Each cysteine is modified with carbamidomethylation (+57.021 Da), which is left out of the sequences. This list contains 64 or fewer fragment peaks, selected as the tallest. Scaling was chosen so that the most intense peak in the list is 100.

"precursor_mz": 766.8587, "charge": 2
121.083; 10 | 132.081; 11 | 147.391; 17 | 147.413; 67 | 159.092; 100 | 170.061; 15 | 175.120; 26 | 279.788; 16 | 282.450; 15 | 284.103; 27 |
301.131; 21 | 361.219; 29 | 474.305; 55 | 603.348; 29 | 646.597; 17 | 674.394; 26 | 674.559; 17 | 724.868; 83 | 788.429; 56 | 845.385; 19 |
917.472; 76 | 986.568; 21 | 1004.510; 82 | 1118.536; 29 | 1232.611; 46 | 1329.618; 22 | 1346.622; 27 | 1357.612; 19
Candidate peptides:
1. WNNNSENAELSVR (confidence 99%)
Modifications: none | Formula: C63H97N21O24 | Calculated monoisotopic mass: 1531.7015 Da | Error: +0.9 ppm | Cleavages seen: 11 of 12 | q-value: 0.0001 | Protein: Menin (LOC113497173, A0A7E5VW90) | Location: 484-496 | Species: Trichoplusia ni | Order not shown by the fragments: S11-V12
Fragment annotation: W immonium (159.092); y1 (175.120); b2-NH3 (284.103); b2 (301.131); y3 (361.219); y4 (474.305); y5 (603.348); y6 (674.394); y7 (788.429); y8 (917.472); y9 (1004.510); y10 (1118.536); y11 (1232.611); y12-NH3 (1329.618); y12 (1346.622)

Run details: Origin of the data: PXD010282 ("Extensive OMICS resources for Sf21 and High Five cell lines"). Species in the dataset: Spodoptera frugiperda and Trichoplusia ni. Experimental condition: strain: High Five; material: cells; extract: tryptic peptides, high pH reversed-phase prefractionated; method: MaxQuant Andromeda peak list, HCD FTMS. Protease used: trypsin. Fragment m/z values are singly charged equivalents where a charge could be assigned, and as recorded otherwise.